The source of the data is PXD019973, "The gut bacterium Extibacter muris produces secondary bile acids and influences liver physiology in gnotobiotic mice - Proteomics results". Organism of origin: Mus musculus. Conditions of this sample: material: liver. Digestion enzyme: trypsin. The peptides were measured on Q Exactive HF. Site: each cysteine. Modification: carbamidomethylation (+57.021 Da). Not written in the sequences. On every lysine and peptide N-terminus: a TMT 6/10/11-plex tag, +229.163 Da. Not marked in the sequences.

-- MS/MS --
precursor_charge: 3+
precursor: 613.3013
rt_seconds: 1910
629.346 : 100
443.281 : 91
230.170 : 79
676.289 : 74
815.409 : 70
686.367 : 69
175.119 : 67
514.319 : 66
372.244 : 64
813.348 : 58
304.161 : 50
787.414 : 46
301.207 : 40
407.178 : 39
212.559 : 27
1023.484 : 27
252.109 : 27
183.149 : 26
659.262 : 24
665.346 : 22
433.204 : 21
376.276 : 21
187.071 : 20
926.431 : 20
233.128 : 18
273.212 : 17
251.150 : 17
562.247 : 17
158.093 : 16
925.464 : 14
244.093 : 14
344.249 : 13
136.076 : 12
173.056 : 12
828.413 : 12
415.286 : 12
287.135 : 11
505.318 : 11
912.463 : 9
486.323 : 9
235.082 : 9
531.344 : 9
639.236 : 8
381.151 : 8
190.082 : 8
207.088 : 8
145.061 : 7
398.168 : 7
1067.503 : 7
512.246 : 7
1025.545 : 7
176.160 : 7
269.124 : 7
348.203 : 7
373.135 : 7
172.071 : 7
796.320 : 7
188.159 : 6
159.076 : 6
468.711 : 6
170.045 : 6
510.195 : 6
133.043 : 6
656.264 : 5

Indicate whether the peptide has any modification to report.
Nope.

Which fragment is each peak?
175.119 = y1, 304.161 = y2, 433.204 = y3, 562.247 = y4, 676.289 = y5, 813.348 = y6, 407.178 = y6++, 926.431 = y7, 1023.484 = y8, 512.246 = y8++, 301.207 = b1, 372.244 = b2, 443.281 = b3, 514.319 = b4, 629.346 = b5, 686.367 = b6, 815.409 = b7, 912.463 = b8, 1025.545 = b9, 158.093 = y1-NH3, 287.135 = y2-NH3, 659.262 = y5-NH3, 796.320 = y6-NH3, 398.168 = y6-H2O++, 273.212 = a1, 344.249 = a2, 415.286 = a3, 486.323 = a4, 787.414 = a7, 145.061 = internal DG-CO, 159.076 = internal AD-CO, 173.056 = internal DG, 187.071 = internal AD, 244.093 = internal NE, 251.150 = internal LH, 252.109 = internal HN, 348.203 = internal PLH, 373.135 = internal NEE, 381.151 = internal HNE, 510.195 = internal HNEE, 230.170 = intact tag

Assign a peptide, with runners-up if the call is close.
1. AAAADGEPLHNEEER 99%

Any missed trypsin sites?
There are none.

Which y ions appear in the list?
y1, y2, y3, y4, y5, y6, y7 and y8.